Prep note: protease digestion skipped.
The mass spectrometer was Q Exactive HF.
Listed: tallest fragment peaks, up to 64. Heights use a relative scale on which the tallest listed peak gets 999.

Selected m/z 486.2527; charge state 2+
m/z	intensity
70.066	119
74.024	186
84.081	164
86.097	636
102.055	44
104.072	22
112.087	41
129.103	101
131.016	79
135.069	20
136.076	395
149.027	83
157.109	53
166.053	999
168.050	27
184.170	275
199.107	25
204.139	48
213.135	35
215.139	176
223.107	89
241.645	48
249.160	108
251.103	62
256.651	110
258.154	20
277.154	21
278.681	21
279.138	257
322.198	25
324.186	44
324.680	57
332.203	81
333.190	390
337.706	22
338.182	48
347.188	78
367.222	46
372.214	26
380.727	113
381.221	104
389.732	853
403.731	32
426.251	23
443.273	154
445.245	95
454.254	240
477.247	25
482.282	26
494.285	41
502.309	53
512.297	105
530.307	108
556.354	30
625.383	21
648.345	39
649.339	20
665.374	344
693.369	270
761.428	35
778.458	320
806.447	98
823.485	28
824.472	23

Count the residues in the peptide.
Number of residues: 8.

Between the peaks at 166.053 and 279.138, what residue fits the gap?
Subtraction gives 113.085, which matches the residue mass of leucine or isoleucine (L/I) (113.084).

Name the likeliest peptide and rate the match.
RTGKSYLM[Oxidation]
Posterior probability: 99%

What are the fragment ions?
| m/z | ion |
|---|---|
| 84.081 | immonium K-NH3 |
| 86.097 | immonium L/I |
| 102.055 | y1-CH4SO |
| 112.087 | immonium R-NH3 |
| 136.076 | immonium Y |
| 166.053 | y1 |
| 213.135 | b4-H2O^2 |
| 215.139 | y2-CH4SO |
| 223.107 | internal-SY-CO |
| 249.160 | internal-YL-CO |
| 251.103 | internal-SY |
| 256.651 | b5-H2O^2 |
| 258.154 | b2 |
| 277.154 | internal-YL |
| 279.138 | y2 |
| 338.182 | b6-H2O^2 |
| 347.188 | b6^2 |
| 403.731 | b7^2 |
| 426.251 | b4-NH3 |
| 443.273 | b4 |
| 454.254 | precursor-CH4SO^2 |
| 477.247 | precursor-H2O^2 |
| 502.309 | a5 |
| 512.297 | b5-H2O |
| 530.307 | b5 |
| 665.374 | a6 |
| 693.369 | b6 |
| 778.458 | a7 |
| 806.447 | b7 |

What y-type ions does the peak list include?
y1 and y2.